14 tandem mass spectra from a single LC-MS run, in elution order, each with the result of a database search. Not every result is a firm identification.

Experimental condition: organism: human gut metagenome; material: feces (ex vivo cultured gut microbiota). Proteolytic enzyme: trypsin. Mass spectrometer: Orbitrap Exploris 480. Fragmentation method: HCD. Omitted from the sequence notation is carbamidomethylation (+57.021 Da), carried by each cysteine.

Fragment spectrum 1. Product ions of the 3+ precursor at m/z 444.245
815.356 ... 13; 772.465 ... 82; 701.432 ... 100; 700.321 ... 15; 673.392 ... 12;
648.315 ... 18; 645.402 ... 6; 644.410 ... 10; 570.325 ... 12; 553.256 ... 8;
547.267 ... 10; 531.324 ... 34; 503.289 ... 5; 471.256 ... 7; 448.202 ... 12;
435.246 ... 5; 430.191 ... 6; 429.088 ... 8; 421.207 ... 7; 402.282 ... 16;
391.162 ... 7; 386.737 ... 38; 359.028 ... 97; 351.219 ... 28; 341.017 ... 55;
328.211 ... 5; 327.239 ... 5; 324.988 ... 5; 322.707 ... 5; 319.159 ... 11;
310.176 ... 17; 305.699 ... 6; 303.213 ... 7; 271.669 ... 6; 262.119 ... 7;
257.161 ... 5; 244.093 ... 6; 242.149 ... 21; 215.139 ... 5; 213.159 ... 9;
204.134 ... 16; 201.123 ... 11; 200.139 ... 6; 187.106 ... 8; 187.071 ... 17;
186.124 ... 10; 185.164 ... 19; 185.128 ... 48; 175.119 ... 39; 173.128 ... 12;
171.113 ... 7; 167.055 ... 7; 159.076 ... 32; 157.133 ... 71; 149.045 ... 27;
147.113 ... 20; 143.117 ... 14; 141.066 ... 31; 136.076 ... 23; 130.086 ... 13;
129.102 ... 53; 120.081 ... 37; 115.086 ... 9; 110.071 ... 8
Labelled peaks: 147.113 -> y1 +K | 204.134 -> y2 +G | 319.159 -> y3 +D | 448.202 -> y4 +E | 547.267 -> y5 +V | 648.315 -> y6 +T | 471.256 -> b5 | 570.325 -> b6 +V | 130.086 -> y1-NH3 | 186.124 -> y2-H2O | 187.106 -> y2-NH3 | 430.191 -> y4-H2O | 129.102 -> a2
Proposed peptide: VGKEGVITVEDGK
Match confidence: 90%
Mods: none | Theoretical neutral mass: 1329.7140 Da

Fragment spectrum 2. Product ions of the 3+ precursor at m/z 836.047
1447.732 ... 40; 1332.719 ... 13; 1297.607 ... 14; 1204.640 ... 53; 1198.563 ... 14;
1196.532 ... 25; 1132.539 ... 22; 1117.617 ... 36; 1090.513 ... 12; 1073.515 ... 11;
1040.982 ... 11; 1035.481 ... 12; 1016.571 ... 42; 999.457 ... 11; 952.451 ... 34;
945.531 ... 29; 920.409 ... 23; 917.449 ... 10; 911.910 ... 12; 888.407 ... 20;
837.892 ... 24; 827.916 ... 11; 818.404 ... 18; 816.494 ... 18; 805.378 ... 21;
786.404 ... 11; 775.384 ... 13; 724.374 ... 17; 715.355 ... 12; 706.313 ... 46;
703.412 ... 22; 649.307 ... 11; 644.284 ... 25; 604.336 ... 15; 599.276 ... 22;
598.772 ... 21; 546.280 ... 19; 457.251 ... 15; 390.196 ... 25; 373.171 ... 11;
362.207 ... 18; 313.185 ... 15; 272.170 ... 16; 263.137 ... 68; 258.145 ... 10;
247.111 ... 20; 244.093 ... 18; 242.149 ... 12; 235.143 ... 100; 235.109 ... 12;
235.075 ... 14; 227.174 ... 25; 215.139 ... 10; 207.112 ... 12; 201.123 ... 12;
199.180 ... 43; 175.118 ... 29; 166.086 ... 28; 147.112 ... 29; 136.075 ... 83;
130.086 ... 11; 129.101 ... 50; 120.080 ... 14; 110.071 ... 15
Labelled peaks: 147.112 -> y1 +K | 390.196 -> y3 +NE | 546.280 -> y5 +GV | 706.313 -> y6 +C | 805.378 -> y7 +V | 952.451 -> y8 +F | 1196.532 -> y10 +PM(ox) | 598.772 -> y10 2+ | 649.307 -> y11 2+ +T | 920.409 -> y16 2+ | 999.457 -> y18 2+ +SA | 263.137 -> b2 +YV | 362.207 -> b3 +V | 129.101 -> y1-H2O | 130.086 -> y1-NH3 | 258.145 -> y2-H2O | 373.171 -> y3-NH3 | 1035.481 -> y9-CH4SO | 1132.539 -> y10-CH4SO | 888.407 -> y16-CH4SO 2+ | 911.910 -> y16-NH3 2+ | 235.143 -> a2 | 235.075 -> int(M(ox)S) | 244.093 -> int(NE) | 247.111 -> int(VM(ox)) | 313.185 -> int(PSK) | 644.284 -> int(PSKDDT) | 120.080 -> imm F | 136.075 -> imm Y | 599.276 -> y10 2+ iso1
Proposed peptide: YVVM(ox)SAPSKDDTPM(ox)FVCGVNEK
Match confidence: 99%
Mods: oxidation on M4 and oxidation on M14 | Theoretical neutral mass: 2505.1226 Da

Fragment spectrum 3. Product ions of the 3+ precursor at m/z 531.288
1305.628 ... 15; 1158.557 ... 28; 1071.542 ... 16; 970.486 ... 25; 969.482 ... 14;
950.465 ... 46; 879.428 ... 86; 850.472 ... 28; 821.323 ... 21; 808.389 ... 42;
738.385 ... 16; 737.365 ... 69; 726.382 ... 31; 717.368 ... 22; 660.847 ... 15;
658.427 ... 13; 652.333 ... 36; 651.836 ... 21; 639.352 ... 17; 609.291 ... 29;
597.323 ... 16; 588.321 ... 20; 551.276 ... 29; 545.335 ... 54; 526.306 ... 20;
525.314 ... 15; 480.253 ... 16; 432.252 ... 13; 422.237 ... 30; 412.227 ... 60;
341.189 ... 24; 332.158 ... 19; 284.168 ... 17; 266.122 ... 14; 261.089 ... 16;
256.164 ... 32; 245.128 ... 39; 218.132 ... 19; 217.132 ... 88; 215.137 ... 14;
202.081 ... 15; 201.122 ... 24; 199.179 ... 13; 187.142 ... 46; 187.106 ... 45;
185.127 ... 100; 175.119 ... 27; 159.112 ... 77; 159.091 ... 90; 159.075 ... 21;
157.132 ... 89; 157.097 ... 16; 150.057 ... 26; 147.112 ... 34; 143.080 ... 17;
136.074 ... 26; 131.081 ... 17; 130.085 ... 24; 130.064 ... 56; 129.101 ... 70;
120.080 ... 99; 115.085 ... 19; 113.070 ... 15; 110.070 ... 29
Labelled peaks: 175.119 -> y1 +R | 480.253 -> y4 +YAA | 609.291 -> y5 +E | 850.472 -> y7 +LK | 660.847 -> y11 2+ | 159.075 -> b2 +GT | 651.836 -> y11-H2O 2+ | 652.333 -> y11-NH3 2+ | 131.081 -> a2 | 136.074 -> imm Y
Proposed peptide: GTIQNDILKEYAAR
Match confidence: 90%
Mods: none | Theoretical neutral mass: 1590.8366 Da

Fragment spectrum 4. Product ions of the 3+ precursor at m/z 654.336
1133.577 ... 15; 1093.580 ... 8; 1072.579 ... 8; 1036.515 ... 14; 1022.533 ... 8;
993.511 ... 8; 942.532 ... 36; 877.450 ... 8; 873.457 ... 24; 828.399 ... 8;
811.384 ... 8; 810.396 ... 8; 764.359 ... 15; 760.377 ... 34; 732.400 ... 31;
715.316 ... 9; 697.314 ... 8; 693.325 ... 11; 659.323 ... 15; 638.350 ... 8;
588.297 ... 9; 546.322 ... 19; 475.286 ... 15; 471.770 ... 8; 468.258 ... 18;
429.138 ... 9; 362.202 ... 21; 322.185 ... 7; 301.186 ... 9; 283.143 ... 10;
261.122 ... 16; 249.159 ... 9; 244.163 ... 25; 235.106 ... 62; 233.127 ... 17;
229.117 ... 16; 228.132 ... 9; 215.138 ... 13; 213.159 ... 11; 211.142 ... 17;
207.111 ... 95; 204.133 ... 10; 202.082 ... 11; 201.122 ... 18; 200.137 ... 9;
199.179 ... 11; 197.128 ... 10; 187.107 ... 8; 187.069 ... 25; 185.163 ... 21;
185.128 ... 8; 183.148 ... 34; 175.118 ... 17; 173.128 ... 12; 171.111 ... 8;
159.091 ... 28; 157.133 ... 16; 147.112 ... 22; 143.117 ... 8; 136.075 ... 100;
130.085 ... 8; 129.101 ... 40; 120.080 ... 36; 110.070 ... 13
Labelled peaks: 147.112 -> y1 +K | 244.163 -> y2 +P | 301.186 -> y3 +G | 588.297 -> y6 +DAT | 659.323 -> y7 +A | 760.377 -> y8 +T | 873.457 -> y9 +I | 1036.515 -> y10 +Y | 1133.577 -> y11 +P | 715.316 -> b6 | 828.399 -> b7 +L | 129.101 -> y1-H2O | 130.085 -> y1-NH3 | 228.132 -> y5-H2O 2+ | 697.314 -> b6-H2O | 810.396 -> b7-H2O | 811.384 -> b7-NH3 | 136.075 -> imm Y
Proposed peptide: QETEINLPYITADATGPK
Match confidence: 99%
Mods: none | Theoretical neutral mass: 1959.9789 Da

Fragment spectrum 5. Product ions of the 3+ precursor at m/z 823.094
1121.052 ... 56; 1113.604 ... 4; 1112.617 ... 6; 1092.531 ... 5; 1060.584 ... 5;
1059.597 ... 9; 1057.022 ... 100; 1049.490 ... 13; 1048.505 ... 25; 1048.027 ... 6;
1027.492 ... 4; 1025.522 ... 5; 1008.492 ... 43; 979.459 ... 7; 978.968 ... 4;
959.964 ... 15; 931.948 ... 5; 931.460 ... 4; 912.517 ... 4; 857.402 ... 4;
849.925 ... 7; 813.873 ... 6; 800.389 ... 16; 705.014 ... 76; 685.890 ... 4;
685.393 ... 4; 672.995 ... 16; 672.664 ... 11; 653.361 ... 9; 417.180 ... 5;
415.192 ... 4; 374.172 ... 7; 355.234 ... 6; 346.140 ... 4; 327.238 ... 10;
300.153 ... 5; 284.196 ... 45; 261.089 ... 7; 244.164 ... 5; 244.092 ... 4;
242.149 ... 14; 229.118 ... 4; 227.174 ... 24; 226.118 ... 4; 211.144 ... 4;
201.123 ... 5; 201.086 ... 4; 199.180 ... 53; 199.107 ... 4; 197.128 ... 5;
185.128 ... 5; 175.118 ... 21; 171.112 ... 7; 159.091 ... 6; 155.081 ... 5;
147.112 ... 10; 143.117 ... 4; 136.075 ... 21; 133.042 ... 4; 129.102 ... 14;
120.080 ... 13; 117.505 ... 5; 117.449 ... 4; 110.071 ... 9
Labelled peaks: 175.118 -> y1 +R | 800.389 -> y14 2+ | 849.925 -> y15 2+ +V | 931.460 -> y16 2+ +Y | 959.964 -> y17 2+ +G | 1008.492 -> y18 2+ +P | 1057.022 -> y19 2+ +P | 1092.531 -> y20 2+ +A | 1121.052 -> y21 2+ +G | 227.174 -> b2 +LI | 284.196 -> b3 +G | 355.234 -> b4 +A | 1048.505 -> y19-NH3 2+ | 199.180 -> a2 | 327.238 -> a4 | 143.117 -> int(IG-CO) | 155.081 -> int(PG) | 171.112 -> int(IG) | 201.086 -> int(EA) | 226.118 -> int(GAP) | 242.149 -> int(IGA) | 244.092 -> int(EGG) | 300.153 -> int(EAV) | 136.075 -> imm Y
Proposed peptide: LIGAPPGYVGYEEGGYLTEAVRR
Match confidence: 90%
Mods: none | Theoretical neutral mass: 2466.2543 Da

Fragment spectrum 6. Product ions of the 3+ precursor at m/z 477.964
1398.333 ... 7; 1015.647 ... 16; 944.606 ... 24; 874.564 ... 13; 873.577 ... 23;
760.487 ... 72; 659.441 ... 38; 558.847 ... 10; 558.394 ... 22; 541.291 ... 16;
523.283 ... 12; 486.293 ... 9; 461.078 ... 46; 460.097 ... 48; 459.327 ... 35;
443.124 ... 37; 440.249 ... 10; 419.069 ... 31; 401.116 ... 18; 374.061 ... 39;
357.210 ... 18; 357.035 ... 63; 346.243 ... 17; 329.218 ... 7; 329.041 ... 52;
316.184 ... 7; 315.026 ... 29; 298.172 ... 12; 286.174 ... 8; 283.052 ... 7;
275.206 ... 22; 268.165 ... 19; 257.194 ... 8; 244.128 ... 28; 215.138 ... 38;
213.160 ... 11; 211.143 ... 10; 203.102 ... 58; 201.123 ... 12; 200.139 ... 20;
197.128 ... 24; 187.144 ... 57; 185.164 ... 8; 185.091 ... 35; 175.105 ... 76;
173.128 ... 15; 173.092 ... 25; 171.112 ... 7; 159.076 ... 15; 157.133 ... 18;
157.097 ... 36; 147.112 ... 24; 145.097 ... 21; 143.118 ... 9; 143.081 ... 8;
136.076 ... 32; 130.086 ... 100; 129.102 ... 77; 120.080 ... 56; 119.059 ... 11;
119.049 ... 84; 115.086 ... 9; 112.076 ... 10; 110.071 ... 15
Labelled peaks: 147.112 -> y1 +K | 275.206 -> y2 +K | 346.243 -> y3 +A | 459.327 -> y4 +L | 558.394 -> y5 +V | 659.441 -> y6 +T | 760.487 -> y7 +T | 873.577 -> y8 +I | 944.606 -> y9 +A | 1015.647 -> y10 +A | 558.847 -> y11 2+ +T | 203.102 -> b2 +TT | 316.184 -> b3 +L | 129.102 -> y1-H2O | 130.086 -> y1-NH3 | 257.194 -> y2-H2O | 329.218 -> y3-NH3 | 185.091 -> b2-H2O | 298.172 -> b3-H2O | 541.291 -> b6-H2O | 175.105 -> a2 | 244.128 -> int(TAA) | 268.165 -> int(LTA-H2O) | 286.174 -> int(LTA) | 357.210 -> int(LTAA)
Proposed peptide: TTLTAAITTVLAKK
Match confidence: 99%
Mods: none | Theoretical neutral mass: 1430.8708 Da

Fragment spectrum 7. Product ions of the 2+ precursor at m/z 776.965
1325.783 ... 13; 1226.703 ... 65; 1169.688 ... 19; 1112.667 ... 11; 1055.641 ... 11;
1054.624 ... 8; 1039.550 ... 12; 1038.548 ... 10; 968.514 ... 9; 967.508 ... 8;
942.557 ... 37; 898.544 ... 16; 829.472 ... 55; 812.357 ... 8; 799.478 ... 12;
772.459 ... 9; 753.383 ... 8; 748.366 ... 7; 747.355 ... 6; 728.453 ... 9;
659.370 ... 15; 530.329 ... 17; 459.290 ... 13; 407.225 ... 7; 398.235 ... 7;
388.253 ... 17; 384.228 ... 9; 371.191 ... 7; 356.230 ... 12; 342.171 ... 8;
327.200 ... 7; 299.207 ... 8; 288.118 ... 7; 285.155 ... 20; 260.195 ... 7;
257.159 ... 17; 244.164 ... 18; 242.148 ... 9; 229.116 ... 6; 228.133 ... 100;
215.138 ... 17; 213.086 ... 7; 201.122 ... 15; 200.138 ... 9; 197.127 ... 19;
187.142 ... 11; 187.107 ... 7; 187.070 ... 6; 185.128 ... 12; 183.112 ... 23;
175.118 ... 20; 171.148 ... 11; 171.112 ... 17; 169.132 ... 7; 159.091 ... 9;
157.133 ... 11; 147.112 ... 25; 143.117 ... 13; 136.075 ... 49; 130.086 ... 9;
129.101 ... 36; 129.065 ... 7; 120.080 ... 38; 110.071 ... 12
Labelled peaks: 147.112 -> y1 +K | 260.195 -> y2 +L | 388.253 -> y4 +GA | 459.290 -> y5 +A | 530.329 -> y6 +A | 659.370 -> y7 +E | 772.459 -> y8 +L | 829.472 -> y9 +G | 942.557 -> y10 +L | 1055.641 -> y11 +L | 1112.667 -> y12 +G | 1169.688 -> y13 +G | 1226.703 -> y14 +G | 1325.783 -> y15 +V | 129.065 -> b2 +GA | 228.133 -> b3 +V | 327.200 -> b4 +V | 384.228 -> b5 +G | 129.101 -> y1-H2O | 130.086 -> y1-NH3 | 200.138 -> a3 | 299.207 -> a4 | 356.230 -> a5 | 143.117 -> int(AV-CO) | 157.133 -> int(AL-CO) | 171.112 -> int(AV) | 185.128 -> int(AL) | 242.148 -> int(GAL) | 285.155 -> int(GGGL) | 371.191 -> int(GLEA)
Proposed peptide: GAVVGGGLLGLEAAGALK
Match confidence: 90%
Mods: none | Theoretical neutral mass: 1551.8984 Da

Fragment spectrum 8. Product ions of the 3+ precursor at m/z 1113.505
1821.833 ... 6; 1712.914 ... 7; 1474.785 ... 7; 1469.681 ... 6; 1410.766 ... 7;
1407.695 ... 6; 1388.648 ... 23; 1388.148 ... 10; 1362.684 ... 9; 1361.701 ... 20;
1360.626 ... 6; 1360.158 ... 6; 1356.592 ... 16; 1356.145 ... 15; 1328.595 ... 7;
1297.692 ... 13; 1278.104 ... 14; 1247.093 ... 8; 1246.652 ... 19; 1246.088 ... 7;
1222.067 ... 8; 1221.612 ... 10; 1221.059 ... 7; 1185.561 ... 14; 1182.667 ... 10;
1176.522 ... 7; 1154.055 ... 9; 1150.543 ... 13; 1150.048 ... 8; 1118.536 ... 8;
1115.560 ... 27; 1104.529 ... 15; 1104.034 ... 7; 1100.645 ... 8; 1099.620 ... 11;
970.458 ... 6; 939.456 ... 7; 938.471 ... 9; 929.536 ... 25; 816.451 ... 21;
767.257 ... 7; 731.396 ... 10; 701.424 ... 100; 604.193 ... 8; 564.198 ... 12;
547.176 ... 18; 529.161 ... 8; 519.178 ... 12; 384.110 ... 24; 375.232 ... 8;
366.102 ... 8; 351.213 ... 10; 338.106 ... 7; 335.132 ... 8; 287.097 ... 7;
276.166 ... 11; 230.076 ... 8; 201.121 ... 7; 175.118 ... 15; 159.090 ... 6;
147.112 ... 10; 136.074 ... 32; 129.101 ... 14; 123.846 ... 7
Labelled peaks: 175.118 -> y1 +R | 276.166 -> y2 +T | 375.232 -> y3 +V | 701.424 -> y6 +PTK | 351.213 -> y6 2+ | 816.451 -> y7 +D | 929.536 -> y8 +L | 1361.701 -> y12 | 1474.785 -> y13 +I | 1150.048 -> y20 2+ | 1185.561 -> y21 2+ +A | 1278.104 -> y23 2+ +NA | 1388.148 -> y25 2+ +GY | 1469.681 -> y26 2+ +Y | 230.076 -> b3 +GGD | 287.097 -> b4 +G | 564.198 -> b6 +NY | 1356.145 -> y25-CH4SO 2+ | 384.110 -> b5-NH3 | 547.176 -> b6-NH3 | 604.193 -> b7-NH3 | 767.257 -> b8-NH3 | 201.121 -> int(VT) | 335.132 -> int(GNY) | 136.074 -> imm Y | 1150.543 -> y20 2+ iso1 | 1388.648 -> y25 2+ iso1
Proposed peptide: GGDGNYGYNAATEEYGNMIDM(ox)GILDPTKVTR
Match confidence: 99%
Mods: oxidation on M21 | Theoretical neutral mass: 3337.4867 Da

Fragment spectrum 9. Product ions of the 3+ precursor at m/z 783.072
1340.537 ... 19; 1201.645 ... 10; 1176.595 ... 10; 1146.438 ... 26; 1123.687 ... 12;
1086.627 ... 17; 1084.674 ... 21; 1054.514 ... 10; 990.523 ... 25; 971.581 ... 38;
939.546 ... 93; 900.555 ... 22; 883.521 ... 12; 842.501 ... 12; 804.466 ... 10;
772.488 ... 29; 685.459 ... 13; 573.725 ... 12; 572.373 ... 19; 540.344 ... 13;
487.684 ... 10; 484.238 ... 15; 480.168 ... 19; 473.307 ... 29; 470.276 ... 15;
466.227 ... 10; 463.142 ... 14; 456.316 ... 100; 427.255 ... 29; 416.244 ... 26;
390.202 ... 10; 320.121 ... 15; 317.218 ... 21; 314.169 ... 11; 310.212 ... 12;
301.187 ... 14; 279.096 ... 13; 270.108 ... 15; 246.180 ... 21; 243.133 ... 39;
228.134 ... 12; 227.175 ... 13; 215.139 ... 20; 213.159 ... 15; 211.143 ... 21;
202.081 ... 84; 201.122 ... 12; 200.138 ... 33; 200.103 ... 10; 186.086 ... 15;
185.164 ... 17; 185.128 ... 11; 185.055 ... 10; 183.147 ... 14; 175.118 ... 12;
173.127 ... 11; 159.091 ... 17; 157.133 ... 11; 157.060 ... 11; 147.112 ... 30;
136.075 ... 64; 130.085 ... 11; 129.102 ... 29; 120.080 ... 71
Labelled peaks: 147.112 -> y1 +K | 317.218 -> y3 +GL | 473.307 -> y5 +GV | 572.373 -> y6 +V | 685.459 -> y7 +I | 772.488 -> y8 +S | 900.555 -> y9 +Q | 971.581 -> y10 +A | 1084.674 -> y11 +L | 129.102 -> y1-H2O | 130.085 -> y1-NH3 | 883.521 -> y9-NH3 | 1146.438 -> b13-H2O
Proposed peptide: TGDDAGDGTTTATVLAQSIVGVGLK
Match confidence: 90%
Mods: none | Theoretical neutral mass: 2346.1914 Da

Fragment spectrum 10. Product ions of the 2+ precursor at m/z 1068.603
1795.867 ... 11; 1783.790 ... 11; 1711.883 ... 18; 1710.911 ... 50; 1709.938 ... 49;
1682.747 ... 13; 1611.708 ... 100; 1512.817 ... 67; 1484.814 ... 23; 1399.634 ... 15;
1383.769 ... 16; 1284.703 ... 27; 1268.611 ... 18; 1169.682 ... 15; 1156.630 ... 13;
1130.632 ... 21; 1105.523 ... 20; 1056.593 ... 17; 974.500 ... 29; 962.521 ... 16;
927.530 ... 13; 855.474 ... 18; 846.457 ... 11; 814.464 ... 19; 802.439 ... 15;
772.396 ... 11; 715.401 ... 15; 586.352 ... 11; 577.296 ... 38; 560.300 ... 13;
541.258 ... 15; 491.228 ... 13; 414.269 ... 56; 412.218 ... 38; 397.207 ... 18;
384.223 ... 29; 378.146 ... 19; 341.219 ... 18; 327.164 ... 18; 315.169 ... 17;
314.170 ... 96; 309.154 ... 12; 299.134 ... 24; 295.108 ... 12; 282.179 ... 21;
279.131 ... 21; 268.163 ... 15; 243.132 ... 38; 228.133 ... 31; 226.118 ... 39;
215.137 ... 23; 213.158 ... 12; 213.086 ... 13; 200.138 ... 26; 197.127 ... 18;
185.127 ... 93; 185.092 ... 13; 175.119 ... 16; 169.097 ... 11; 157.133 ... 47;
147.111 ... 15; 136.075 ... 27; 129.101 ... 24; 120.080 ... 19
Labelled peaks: 147.111 -> y1 +K | 1130.632 -> y11 | 1512.817 -> y15 | 962.521 -> y20 2+ | 213.158 -> b2 +IV | 129.101 -> y1-H2O | 1056.593 -> y10-NH3
Proposed peptide: IVPSGGLPADVGVVVDNISTVK
Match confidence: 60%

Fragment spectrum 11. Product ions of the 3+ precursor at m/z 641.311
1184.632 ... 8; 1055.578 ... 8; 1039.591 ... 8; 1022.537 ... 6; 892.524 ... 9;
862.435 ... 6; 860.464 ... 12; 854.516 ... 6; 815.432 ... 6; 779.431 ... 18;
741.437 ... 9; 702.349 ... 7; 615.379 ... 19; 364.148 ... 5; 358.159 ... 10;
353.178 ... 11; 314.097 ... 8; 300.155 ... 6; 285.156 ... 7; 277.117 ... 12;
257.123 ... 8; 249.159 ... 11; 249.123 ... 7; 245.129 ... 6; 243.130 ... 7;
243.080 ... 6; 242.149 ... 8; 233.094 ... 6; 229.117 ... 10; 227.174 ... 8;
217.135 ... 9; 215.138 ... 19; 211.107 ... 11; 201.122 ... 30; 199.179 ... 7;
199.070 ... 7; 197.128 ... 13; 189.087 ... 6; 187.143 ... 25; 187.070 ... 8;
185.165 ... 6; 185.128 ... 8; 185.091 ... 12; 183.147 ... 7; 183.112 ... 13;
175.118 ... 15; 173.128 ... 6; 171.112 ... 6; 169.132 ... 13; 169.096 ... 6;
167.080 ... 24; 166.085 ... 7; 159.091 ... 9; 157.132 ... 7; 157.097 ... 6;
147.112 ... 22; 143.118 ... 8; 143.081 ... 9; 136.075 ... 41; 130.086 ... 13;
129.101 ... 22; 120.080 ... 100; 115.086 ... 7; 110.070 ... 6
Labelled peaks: 147.112 -> y1 +K | 615.379 -> y6 | 860.464 -> y8 +NM | 229.117 -> b2 +EV | 358.159 -> b3 +E | 129.101 -> y1-H2O | 130.086 -> y1-NH3 | 211.107 -> b2-H2O | 201.122 -> a2 | 257.123 -> int(GAQ) | 120.080 -> imm F
Proposed peptide: EVELEDAFENMGAQLVK
Match confidence: 90%
Mods: none | Theoretical neutral mass: 1920.9139 Da

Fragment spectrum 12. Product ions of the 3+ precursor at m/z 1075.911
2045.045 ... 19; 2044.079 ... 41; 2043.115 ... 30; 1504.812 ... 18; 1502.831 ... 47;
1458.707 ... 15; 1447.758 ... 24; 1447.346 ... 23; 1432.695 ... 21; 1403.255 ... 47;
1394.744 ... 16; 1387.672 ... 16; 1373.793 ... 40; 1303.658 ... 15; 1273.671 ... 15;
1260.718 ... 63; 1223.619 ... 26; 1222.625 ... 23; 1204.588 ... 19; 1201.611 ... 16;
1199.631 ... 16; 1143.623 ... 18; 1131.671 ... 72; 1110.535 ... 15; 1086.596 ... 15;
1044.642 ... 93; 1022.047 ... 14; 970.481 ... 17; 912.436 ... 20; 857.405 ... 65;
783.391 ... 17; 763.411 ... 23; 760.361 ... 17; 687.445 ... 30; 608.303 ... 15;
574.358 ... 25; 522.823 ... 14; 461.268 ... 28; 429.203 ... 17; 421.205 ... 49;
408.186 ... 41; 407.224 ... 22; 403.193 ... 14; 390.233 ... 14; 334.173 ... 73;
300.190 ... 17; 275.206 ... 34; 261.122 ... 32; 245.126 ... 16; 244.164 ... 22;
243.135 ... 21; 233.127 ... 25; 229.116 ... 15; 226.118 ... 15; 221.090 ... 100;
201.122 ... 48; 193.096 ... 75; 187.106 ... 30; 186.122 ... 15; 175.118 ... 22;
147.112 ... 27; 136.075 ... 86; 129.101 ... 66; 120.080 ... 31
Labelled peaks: 147.112 -> y1 +K | 275.206 -> y2 +K | 390.233 -> y3 +D | 461.268 -> y4 +A | 574.358 -> y5 +L | 687.445 -> y6 +L | 1044.642 -> y9 +PFI | 522.823 -> y9 2+ | 1131.671 -> y10 +S | 1260.718 -> y11 +E | 1373.793 -> y12 +L | 1502.831 -> y13 +E | 1022.047 -> y19 2+ | 1403.255 -> y25 2+ | 221.090 -> b2 +GY | 334.173 -> b3 +L | 421.205 -> b4 +S | 129.101 -> y1-H2O | 187.106 -> y3-NH3 2+ | 1394.744 -> y25-NH3 2+ | 403.193 -> b4-H2O | 1204.588 -> b22-H2O 2+ | 193.096 -> a2 | 201.122 -> int(LS) | 229.116 -> int(VE) | 233.127 -> int(PY-CO) | 245.126 -> int(PF) | 261.122 -> int(PY) | 408.186 -> int(PYF) | 763.411 -> int(PYFINK) | 120.080 -> imm F | 136.075 -> imm Y
Proposed peptide: GYLSPYFINKPDTGAVELESPFILLADKK
Match confidence: 99%
Mods: none | Theoretical neutral mass: 3224.7009 Da

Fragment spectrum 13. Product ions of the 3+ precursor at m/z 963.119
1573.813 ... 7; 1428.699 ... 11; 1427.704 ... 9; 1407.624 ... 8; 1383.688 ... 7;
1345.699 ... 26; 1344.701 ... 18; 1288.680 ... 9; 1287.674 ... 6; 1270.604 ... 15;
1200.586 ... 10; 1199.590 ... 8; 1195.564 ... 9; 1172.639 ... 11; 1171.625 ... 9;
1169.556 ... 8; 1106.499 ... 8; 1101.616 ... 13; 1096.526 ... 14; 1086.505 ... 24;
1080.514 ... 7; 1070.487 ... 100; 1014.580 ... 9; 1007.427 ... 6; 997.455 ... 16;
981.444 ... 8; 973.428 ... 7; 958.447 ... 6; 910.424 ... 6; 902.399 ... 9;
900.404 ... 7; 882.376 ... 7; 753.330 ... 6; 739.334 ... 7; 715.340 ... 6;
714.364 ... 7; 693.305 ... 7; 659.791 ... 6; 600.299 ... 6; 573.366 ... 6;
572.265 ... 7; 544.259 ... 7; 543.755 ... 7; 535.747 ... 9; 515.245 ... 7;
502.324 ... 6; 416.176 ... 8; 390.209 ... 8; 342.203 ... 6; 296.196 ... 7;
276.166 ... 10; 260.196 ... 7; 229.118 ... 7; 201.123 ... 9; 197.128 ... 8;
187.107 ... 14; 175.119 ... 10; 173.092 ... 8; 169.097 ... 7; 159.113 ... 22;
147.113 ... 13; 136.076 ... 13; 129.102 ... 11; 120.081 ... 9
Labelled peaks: 175.119 -> y1 +R | 276.166 -> y2 +T | 910.424 -> y8 | 997.455 -> y9 +S | 1096.526 -> y10 +V | 173.092 -> a2 | 120.081 -> imm F | 136.076 -> imm Y
Proposed peptide: EASEGELAGVLGYTEDAVVSSDFLGDTR
Match confidence: 60%

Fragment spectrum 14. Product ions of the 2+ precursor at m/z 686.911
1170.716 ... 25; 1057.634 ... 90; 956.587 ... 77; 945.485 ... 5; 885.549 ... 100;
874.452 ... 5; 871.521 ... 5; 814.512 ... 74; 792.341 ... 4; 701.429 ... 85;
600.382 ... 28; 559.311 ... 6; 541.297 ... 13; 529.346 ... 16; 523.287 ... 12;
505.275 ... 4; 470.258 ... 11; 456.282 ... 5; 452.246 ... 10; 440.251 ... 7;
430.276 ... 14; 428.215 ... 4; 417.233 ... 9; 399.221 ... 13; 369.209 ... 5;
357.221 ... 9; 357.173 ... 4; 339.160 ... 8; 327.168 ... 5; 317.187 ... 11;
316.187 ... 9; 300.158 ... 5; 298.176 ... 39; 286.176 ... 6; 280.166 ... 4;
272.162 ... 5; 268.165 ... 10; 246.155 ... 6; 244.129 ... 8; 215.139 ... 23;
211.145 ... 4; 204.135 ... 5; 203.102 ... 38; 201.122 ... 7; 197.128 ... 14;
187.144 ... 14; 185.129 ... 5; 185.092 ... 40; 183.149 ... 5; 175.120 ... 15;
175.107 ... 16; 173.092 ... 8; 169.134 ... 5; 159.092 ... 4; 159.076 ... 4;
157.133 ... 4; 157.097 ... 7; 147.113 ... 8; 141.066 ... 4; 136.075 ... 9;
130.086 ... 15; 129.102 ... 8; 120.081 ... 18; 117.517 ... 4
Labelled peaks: 175.120 -> y1 +R | 246.155 -> y2 +A | 430.276 -> y4 +LA | 529.346 -> y5 +V | 600.382 -> y6 +A | 701.429 -> y7 +T | 814.512 -> y8 +I | 885.549 -> y9 +A | 956.587 -> y10 +A | 1057.634 -> y11 +T | 1170.716 -> y12 +L | 203.102 -> b2 +TT | 316.187 -> b3 +L | 417.233 -> b4 +T | 559.311 -> b6 +AA | 185.092 -> b2-H2O | 298.176 -> b3-H2O | 399.221 -> b4-H2O | 470.258 -> b5-H2O | 541.297 -> b6-H2O | 175.107 -> a2 | 157.133 -> int(AI-CO) | 173.092 -> int(TA) | 185.129 -> int(AI) | 187.144 -> int(TL-CO) | 197.128 -> int(TL-H2O) | 215.139 -> int(TL) | 244.129 -> int(TAA) | 268.165 -> int(LTA-H2O) | 272.162 -> int(TAV) | 286.176 -> int(LTA)
Proposed peptide: TTLTAAITAVLAAR
Match confidence: 99%
Mods: none | Theoretical neutral mass: 1371.8086 Da